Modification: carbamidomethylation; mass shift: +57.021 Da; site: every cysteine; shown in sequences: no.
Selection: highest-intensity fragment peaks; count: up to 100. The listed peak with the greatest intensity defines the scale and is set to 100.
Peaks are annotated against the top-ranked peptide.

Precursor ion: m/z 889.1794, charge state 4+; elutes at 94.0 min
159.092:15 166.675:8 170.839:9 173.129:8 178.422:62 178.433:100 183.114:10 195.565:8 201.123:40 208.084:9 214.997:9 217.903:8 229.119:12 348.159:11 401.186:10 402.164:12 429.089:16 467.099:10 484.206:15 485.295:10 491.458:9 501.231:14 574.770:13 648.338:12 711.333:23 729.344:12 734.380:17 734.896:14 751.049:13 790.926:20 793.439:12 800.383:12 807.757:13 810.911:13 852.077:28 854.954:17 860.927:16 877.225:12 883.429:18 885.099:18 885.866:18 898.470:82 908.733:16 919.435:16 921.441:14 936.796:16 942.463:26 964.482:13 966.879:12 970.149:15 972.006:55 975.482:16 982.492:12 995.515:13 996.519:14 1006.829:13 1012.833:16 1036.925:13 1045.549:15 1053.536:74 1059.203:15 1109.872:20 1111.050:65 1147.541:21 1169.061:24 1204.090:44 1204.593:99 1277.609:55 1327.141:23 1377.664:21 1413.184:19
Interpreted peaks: 159.092 [immonium W], 201.123 [a2], 229.119 [b2], 348.159 [int. TVM(ox)], 402.164 [int. SADQ], 484.206 [b5-H2O], 648.338 [y17^3+], 711.333 [b7-H2O], 729.344 [b7], 734.380 [y13^2+], 790.926 [y14^2+], 800.383 [b8], 852.077 [y21^3+], 854.954 [y15^2+], 885.099 [y22^3+], 898.470 [y16^2+], 942.463 [y24^3+], 972.006 [y17^2+], 975.482 [y25^3+], 982.492 [b10-H2O], 1053.536 [y18^2+], 1111.050 [y19^2+], 1147.541 [b11], 1204.090 [y20^2+], 1204.593 [y20^2+ isotope], 1277.609 [y21^2+], 1327.141 [y22^2+], 1377.664 [y23^2+], 1413.184 [y24^2+]
Peptide: EVSADQVATVM(ox)WDYFSQLSNNAKEAVEHLQK (strong)
Mods: oxidation on M11
Elemental formula: C155H237N41O53S
Mass error: +1.5 ppm
Cleavages seen: 14 of 30
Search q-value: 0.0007
Organism: Homo sapiens
Residues the ladder does not order: E1-V2, S3-Q6, S19-K31

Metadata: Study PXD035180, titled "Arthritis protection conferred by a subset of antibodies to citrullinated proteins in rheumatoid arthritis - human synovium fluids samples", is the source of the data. The sample derives from Homo sapiens. Sample details: material: synovial fluid, immunoprecipitated; clinical group: rheumatoid arthritis. Digestion: trypsin. MS2 spectra: HCD, acquired on Orbitrap Fusion Lumos.